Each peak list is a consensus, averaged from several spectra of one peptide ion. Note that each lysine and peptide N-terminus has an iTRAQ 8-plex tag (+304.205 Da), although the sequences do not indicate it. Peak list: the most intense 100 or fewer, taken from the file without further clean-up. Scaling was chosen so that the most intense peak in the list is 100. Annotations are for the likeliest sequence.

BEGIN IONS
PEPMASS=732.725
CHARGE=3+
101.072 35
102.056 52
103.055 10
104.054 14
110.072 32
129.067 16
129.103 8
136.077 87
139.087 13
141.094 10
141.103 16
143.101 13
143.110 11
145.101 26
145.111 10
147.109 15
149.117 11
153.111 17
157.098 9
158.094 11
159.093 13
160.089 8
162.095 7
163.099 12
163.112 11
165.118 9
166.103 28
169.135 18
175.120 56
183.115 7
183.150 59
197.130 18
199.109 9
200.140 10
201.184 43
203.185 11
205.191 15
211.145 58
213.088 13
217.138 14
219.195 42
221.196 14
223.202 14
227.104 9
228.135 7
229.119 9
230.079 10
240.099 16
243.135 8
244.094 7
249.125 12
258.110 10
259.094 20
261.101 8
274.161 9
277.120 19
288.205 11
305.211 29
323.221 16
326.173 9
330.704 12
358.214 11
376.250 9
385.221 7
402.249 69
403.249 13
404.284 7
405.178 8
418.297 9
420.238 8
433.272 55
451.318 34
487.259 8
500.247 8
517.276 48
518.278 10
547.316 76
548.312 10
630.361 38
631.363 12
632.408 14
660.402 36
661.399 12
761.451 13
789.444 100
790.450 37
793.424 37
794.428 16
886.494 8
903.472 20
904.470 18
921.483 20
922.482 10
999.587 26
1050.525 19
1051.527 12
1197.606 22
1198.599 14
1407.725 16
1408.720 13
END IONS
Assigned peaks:
  175.120 y1 +R
  288.205 y2 +L
  402.249 y3 +N
  517.276 y4 +N[Deamidated]
  630.361 y5 +I
  793.424 y6 +Y
  921.483 y7 +Q
  1050.525 y8 +E
  1197.606 y9 +F
  1407.725 y11 +PL
  433.272 b1 +Q
  547.316 b2 +N
  660.402 b3 +L
  789.444 b4 +E
  886.494 b5 +P
  999.587 b6 +L
  158.094 y1-NH3
  385.221 y3-NH3
  500.247 y4-NH3
  632.408 a3
  761.451 a4
  358.214 PLF internal
  405.178 FEQ internal
  487.259 EPLF internal
  101.072 Imm-Q
  102.056 Imm-E
  136.077 Imm-Y
  305.211 cleaved tag
  403.249 y3 M+1
  518.278 y4 M+1
  548.312 b2 M+1
  631.363 y5 M+1
  661.399 b3 M+1
  790.450 b4 M+1
  794.428 y6 M+1
  922.482 y7 M+1
  1051.527 y8 M+1
  1198.599 y9 M+1
  1408.720 y11 M+1
Candidate: QNLEPLFEQYIN[Deamidated]NLR, very high, 99%
Calculated mass: 2195.1529 Da
Intensity explained: 53%
Bonds covered: 14 of 14
Residues whose order the peaks leave open: none

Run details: Material from Escherichia coli was analysed. Spectra were acquired by HCD fragmentation.